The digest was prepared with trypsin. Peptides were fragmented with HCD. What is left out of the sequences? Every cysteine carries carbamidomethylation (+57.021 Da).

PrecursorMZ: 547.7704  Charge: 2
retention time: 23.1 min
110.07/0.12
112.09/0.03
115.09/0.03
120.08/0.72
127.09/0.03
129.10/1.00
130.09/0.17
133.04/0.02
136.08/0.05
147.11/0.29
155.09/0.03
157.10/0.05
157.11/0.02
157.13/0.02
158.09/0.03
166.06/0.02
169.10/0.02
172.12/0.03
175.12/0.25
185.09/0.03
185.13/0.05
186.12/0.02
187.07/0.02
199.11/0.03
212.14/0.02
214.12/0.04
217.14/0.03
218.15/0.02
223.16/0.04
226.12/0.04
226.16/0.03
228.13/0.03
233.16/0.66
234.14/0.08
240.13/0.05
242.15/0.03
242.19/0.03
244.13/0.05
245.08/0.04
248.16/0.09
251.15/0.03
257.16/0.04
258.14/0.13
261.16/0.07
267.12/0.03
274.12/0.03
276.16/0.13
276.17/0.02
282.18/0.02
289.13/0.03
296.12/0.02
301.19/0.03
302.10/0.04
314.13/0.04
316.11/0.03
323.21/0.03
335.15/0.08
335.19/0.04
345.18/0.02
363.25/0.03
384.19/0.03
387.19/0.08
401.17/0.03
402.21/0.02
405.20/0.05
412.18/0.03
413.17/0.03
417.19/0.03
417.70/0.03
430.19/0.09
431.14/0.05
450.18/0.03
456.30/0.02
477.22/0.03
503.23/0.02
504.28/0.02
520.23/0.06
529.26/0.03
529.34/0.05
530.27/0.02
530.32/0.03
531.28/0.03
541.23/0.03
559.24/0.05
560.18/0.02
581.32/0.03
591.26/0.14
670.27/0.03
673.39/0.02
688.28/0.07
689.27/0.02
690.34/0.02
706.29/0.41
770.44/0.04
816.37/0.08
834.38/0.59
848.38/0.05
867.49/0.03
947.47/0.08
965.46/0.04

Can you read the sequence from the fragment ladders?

For the precursor at m/z 547.7704 in charge state 2+, the neutral mass is 1093.526 Da.

y ladder as read from the C-terminus, with water plus a proton (19.018) as the base:
y1 147.11: +128.09 = K
y2 276.16: +129.05 = E
y3 405.20: +129.04 = E
y4 520.23: +115.03 = D
y5 591.26: +71.03 = A
y6 706.29: +115.03 = D
y7 834.38: +128.09 = K
y8 947.47: +113.09 = L/I
Delta (MH+ - last y): 147.06 = F

The b ions, taken from the N-terminus, build up from a proton (1.007):
b2 261.16: +260.15 = a gap, perhaps F + L/I
b4 504.28: +243.12 = a gap, perhaps D + K, or G + W, or R + S
b? 690.34: +186.06 = a gap, perhaps W, or A + D, or E + G
Beyond the last b ion, up to the whole peptide (MH+, less water): 386.18 = a gap, not read here

Peptide: FIKDADEEK | calculated mass: 1093.529 Da. Caveat: nothing in these steps tells L from I.

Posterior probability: 99%
Marked peaks: 120.08 (imm. F), 129.10 (y1-H2O), 130.09 (y1-NH3), 147.11 (y1), 187.07 (internal DA), 233.16 (a2), 242.19 (internal IK), 244.13 (b4-NH3(2+)), 245.08 (internal DE), 258.14 (y2-H2O), 261.16 (b2), 276.16 (y2), 302.10 (internal DAD), 316.11 (internal ADE), 387.19 (y3-H2O), 405.20 (y3), 417.70 (y7(2+)), 430.19 (internal KDAD), 431.14 (internal DADE), 504.28 (b4), 520.23 (y4), 591.26 (y5), 688.28 (y6-H2O), 689.27 (y6-NH3), 690.34 (b6), 706.29 (y6), 816.37 (y7-H2O), 834.38 (y7), 947.47 (y8)